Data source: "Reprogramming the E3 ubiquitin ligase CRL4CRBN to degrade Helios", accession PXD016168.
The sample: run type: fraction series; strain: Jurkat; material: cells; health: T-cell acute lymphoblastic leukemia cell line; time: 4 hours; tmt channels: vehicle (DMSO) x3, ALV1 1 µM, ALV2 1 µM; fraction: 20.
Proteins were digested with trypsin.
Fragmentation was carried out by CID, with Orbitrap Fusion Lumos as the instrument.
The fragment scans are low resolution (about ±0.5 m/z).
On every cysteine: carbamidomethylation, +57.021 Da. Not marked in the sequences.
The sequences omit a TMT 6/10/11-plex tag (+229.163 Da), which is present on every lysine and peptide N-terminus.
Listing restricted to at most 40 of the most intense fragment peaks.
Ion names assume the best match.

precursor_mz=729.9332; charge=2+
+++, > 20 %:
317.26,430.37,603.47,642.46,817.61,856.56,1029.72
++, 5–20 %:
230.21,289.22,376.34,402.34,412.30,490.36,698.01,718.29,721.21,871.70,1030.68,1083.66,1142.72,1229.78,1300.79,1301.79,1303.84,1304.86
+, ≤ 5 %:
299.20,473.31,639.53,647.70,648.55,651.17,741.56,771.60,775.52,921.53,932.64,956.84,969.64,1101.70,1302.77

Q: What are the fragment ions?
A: 376.34 (y1) | 490.36 (y2) | 603.47 (y3) | 817.61 (y5) | 932.64 (y6) | 1029.72 (y7) | 1142.72 (y8) | 317.26 (b1) | 430.37 (b2) | 642.46 (b4) | 741.56 (b5) | 856.56 (b6) | 969.64 (b7) | 1083.66 (b8) | 473.31 (y2-NH3) | 412.30 (b2-H2O) | 289.22 (a1) | 402.34 (a2) | 721.21 (precursor-H2O 2+) | 1030.68 (y7 isotope)

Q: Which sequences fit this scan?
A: SIPDVDLNK, probability 99%

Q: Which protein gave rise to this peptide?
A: Mitogen-activated protein kinase kinase kinase 4 (MAP3K4, Q9Y6R4), residues 178 to 186.

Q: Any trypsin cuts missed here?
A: None were missed.